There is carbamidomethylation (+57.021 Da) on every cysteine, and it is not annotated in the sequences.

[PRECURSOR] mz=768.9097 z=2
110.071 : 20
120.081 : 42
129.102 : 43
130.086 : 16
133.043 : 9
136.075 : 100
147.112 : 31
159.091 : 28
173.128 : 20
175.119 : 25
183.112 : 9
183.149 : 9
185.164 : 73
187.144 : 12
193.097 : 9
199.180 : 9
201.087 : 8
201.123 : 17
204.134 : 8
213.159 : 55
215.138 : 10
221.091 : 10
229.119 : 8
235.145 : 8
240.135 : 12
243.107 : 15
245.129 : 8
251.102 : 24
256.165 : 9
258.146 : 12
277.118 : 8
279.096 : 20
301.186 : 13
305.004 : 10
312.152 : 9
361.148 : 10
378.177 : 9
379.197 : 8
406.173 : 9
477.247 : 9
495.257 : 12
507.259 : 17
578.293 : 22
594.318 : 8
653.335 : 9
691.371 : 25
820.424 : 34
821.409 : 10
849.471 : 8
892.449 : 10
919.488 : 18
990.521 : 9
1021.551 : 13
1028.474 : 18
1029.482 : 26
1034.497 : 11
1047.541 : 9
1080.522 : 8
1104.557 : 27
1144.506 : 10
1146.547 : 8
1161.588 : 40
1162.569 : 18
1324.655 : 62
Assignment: IVYGGGAVELACSLK, probability 99%
Modifications: only the fixed ones
Molecular formula: C68H113N17O21S
Theoretical neutral mass: 1535.8018 Da
Error: +2.0 ppm
Matched intensity: 57%
Cleavages seen: 11 of 14
Neutral mass: 1535.805 Da
Stretches of unproven order: I1-V2, C12-L14
Ions assigned:
mz,ion
129.102,y1-18
130.086,y1-17
133.043,imm. C(cam)
136.075,imm. Y
147.112,y1
173.128,SL-28 internal
183.112,SL-18 internal
185.164,a2
193.097,YG-28 internal
201.123,SL internal
213.159,b2
221.091,YG internal
229.119,VE internal
243.107,GGGA internal
507.259,y4
578.293,y5
691.371,y6
820.424,y7
919.488,y8
990.521,y9
1047.541,y10
1104.557,y11
1161.588,y12
1324.655,y13

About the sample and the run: The peptides result from digestion with trypsin. The fragmentation method was HCD, and the measurements were made on Q Exactive HF-X.